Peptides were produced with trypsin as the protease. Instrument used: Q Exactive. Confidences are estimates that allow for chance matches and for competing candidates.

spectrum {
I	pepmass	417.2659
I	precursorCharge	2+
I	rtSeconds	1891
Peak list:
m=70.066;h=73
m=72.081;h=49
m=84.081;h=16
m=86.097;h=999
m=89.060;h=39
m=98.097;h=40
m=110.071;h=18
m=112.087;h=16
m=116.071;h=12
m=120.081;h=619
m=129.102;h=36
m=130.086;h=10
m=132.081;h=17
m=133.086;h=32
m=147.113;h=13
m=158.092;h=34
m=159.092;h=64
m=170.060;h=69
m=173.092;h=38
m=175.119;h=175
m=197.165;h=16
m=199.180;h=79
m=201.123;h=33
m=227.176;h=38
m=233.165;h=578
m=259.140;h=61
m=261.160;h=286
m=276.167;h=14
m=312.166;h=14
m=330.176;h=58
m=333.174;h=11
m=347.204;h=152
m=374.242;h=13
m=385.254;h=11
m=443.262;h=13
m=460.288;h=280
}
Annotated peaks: 86.097: imm(L/I), 112.087: imm(R-NH3), 120.081: imm(F), 158.092: y1-NH3+, 173.092: AT internal, 175.119: y1+, 199.180: II-CO internal, 227.176: II internal, 233.165: a2+, 259.140: y2-NH3+, 261.160: b2+, 276.167: y2+, 330.176: y3-NH3+, 347.204: y3+, 374.242: b3+, 443.262: y4-NH3+, 460.288: y4+
Match: LFIIATR
Estimated confidence: probable
Next best: n/a
Molecular formula: C40H68N10O9
Theoretical neutral mass: 832.5171 Da
Precursor mass error: +0.2 ppm
Bonds covered: 5 of 6
Observed mass: 832.517 Da
Residues whose order the peaks leave open: L1-F2